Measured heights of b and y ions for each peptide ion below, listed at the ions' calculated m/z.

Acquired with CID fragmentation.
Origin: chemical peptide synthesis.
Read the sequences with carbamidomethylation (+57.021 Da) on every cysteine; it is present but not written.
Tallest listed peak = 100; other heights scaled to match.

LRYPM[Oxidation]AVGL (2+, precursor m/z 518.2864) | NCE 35
189.123;23 = y2
270.192;7 = b2
288.192;5 = y3
339.176;1 = b5++
359.229;3 = y4
374.694;9 = b6++
424.228;100 = b7++
433.256;5 = b3
452.739;36 = b8++
461.744;1 = y8++
506.264;1 = y5
530.309;1 = b4
603.317;5 = y6
677.344;8 = b5
748.381;17 = b6
766.380;12 = y7
847.449;66 = b7
904.471;9 = b8
922.482;1 = y8

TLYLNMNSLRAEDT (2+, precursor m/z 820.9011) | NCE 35
235.092;1 = y2
364.135;3 = y3
378.202;17 = b3
396.198;1 = y7++
435.172;11 = y4
453.220;1 = y8++
491.286;7 = b4
518.740;1 = y9++
575.761;2 = y10++
591.273;48 = y5
603.819;19 = b10++
605.329;7 = b5
632.304;3 = y11++
639.337;23 = b11++
703.858;100 = b12++
704.357;100 = y6
713.835;31 = y12++
736.370;12 = b6
761.372;92 = b13++
770.377;5 = y13++
791.389;17 = y7
850.413;6 = b7
905.432;30 = y8
937.445;6 = b8
1036.473;22 = y9
1050.529;19 = b9
1150.516;39 = y10
1206.630;49 = b10
1263.600;18 = y11
1277.667;20 = b11
1406.710;19 = b12
1426.663;10 = y12
1521.737;1 = b13
1539.747;1 = y13

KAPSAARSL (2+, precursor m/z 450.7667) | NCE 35
132.102;1 = y1
200.139;16 = b2
219.134;1 = y2
228.134;1 = b5++
297.192;1 = b3
302.674;1 = y6++
341.703;1 = b7++
351.201;81 = y7++
375.235;1 = y3
384.224;1 = b4
385.219;2 = b8++
386.719;20 = y8++
446.272;3 = y4
455.261;1 = b5
517.309;5 = y5
526.298;1 = b6
604.341;8 = y6
682.399;1 = b7
701.394;100 = y7
769.432;1 = b8
772.431;33 = y8